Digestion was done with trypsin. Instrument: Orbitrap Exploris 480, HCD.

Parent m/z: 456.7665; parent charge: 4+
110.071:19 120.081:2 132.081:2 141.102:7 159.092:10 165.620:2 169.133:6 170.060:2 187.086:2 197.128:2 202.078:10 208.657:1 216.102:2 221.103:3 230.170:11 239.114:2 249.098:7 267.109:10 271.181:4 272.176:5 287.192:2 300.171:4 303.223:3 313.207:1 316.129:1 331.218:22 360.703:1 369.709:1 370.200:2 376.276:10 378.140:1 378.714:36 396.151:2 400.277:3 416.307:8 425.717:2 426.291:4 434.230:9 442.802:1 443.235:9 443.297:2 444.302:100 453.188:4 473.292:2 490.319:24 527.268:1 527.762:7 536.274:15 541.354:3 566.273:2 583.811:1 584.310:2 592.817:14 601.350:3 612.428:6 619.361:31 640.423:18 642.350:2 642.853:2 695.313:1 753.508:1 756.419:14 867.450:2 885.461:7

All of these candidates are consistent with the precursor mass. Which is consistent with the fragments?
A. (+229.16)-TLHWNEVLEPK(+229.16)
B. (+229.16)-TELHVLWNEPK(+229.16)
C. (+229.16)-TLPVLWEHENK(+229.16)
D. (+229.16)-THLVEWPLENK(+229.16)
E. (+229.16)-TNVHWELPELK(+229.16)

C, i.e. (+229.16)-TLPVLWEHENK(+229.16).

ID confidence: confident
Peaks accounted for:
- 110.07: Imm-H
- 159.09: Imm-W
- 169.13: int PV-CO
- 197.13: int PV
- 230.17: intact tag
- 239.11: int EH-CO
- 249.10: int EH-H2O
- 267.11: int EH
- 272.18: int LW-CO
- 300.17: int LW
- 303.22: a1
- 316.13: int WE
- 331.22: b1
- 369.71: y4-H2O^2
- 370.20: y4-NH3^2
- 376.28: y1
- 378.14: int EHE-H2O
- 378.71: y4^2
- 396.15: int EHE
- 416.31: a2
- 426.29: b2-H2O
- 434.23: y5-H2O^2
- 443.24: y5^2
- 444.30: b2
- 453.19: int WEH
- 473.29: y2-NH3
- 490.32: y2
- 527.27: y6-H2O^2
- 527.76: y6-NH3^2
- 536.27: y6^2
- 541.35: b3
- 566.27: int LWEH
- 583.81: y7-H2O^2
- 584.31: y7-H2O^2 iso1
- 592.82: y7^2
- 601.35: y3-H2O
- 612.43: a4
- 619.36: y3
- 640.42: b4
- 642.35: y8^2
- 642.85: y8^2 iso1
- 753.51: b5
- 756.42: y4
- 867.45: y5-H2O
- 885.46: y5